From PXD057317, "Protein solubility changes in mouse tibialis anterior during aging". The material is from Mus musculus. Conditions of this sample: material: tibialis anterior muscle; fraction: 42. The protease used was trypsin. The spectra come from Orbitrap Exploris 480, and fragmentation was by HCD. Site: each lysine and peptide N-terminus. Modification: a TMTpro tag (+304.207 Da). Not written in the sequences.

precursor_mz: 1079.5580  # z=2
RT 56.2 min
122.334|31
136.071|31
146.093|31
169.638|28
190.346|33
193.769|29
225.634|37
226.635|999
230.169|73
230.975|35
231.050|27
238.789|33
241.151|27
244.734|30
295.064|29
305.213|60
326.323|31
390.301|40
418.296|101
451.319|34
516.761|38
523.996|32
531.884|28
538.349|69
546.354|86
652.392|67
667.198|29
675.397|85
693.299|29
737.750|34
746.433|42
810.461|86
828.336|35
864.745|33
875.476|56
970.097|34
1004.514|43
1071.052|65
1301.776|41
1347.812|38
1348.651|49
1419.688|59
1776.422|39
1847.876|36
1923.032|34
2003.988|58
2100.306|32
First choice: LQEAEENTEASNSK (prob. 99%)
Mods: only the fixed ones
Chemical formula: C77[13C]14H150N20[15N]4O35
Bond coverage: 11 of 13
Protein match: Myosin, heavy polypeptide 13, skeletal muscle (Myh13, B1AR69)
Position in protein: 1401-1414
Observed mass: 2157.101 Da
Order taken from the database: N7-E9
Annotated peaks:
122.334|31 "?"
136.071|31 "?"
146.093|31 "?"
169.638|28 "?"
190.346|33 "?"
193.769|29 "?"
225.634|37 "?"
226.635|999 "?"
230.169|73 "?"
230.975|35 "?"
231.050|27 "?"
238.789|33 "?"
241.151|27 "?"
244.734|30 "?"
295.064|29 "?"
305.213|60 "cleaved tag"
326.323|31 "?"
390.301|40 "a_1"
418.296|101 "b_1"
451.319|34 "y_1"
516.761|38 "?"
523.996|32 "?"
531.884|28 "?"
538.349|69 "y_2"
546.354|86 "b_2"
652.392|67 "y_3"
667.198|29 "?"
675.397|85 "b_3"
693.299|29 "?"
737.750|34 "?"
746.433|42 "b_4"
810.461|86 "y_5"
828.336|35 "?"
864.745|33 "?"
875.476|56 "b_5"
970.097|34 "?"
1004.514|43 "b_6"
1071.052|65 "prec-NH3++"
1301.776|41 "?"
1347.812|38 "?"
1348.651|49 "b_9"
1419.688|59 "b_10"
1776.422|39 "?"
1847.876|36 "?"
1923.032|34 "?"
2003.988|58 "?"
2100.306|32 "?"